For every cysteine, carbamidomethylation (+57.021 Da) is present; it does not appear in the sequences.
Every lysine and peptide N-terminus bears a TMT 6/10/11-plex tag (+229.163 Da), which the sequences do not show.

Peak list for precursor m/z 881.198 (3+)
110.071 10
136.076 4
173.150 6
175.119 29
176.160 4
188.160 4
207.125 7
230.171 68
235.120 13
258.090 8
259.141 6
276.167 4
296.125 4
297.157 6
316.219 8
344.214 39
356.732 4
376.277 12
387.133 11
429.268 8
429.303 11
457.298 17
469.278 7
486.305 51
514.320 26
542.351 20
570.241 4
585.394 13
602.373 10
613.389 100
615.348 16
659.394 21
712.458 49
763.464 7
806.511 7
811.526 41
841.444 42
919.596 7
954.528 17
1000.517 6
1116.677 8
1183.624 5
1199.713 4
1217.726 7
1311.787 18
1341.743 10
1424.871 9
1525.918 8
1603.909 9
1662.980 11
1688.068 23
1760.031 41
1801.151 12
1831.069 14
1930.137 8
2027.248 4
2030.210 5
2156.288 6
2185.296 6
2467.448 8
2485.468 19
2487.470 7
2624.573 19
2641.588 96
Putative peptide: NLGVVVAPHTLKLPEEPITR
Probability correct: 0.99
Next best: n/a
Modified residues: only the fixed ones
Elemental formula: C115[13C]8H207N29[15N]2O32
Bonds covered: 17 of 19
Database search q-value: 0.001
Protein: Large ribosomal subunit protein bL9m (MRPL9, Q9BYD2)
Protein positions: 196-215
Neutral mass: 2640.572 Da
Stretches of unproven order: P14-E15, P17-I18
What each peak is:
ion	m/z
y1 +R	175.119
y2 +T	276.167
y4 +PI	486.305
y5 +E	615.348
y7 +PE	841.444
y8 +L	954.528
y9 +K	1311.787
y10 +L	1424.871
y11 +T	1525.918
y11(2+)	763.464
y12 +H	1662.980
y13 +P	1760.031
y14 +A	1831.069
y15 +V	1930.137
y18 +GVV	2185.296
b1 +N	344.214
b2 +L	457.298
b3 +G	514.320
b4 +V	613.389
b5 +V	712.458
b6 +V	811.526
b9 +APH	1116.677
b10 +T	1217.726
b12 +LK	1688.068
b13 +L	1801.151
b15 +PE	2027.248
b16 +E	2156.288
y2-17	259.141
y4-17	469.278
b10-18	1199.713
a1	316.219
a2	429.303
a4	585.394
p	2641.588
int PH-28	207.125
int PH	235.120
int PHTLK	806.511
int PHTLKL	919.596
imm(H)	110.071
intact tag	230.171

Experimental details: This one is from Homo sapiens. Experimental condition: strain: iPSC line with NKX2-1 GFP and SFTPC tdTomato reporters; material: iPSC-derived alveolar epithelial type 2 cells; genotype: doxycycline-inducible KRAS G12D in AAVS1; extract: whole proteome; tmt mix: doxycycline vs vehicle. Proteins were proteolysed with trypsin. Tandem mass spectra were obtained on Q Exactive HF-X. Processing: isotope clusters collapsed and converted to charge 1; other peaks left as measured.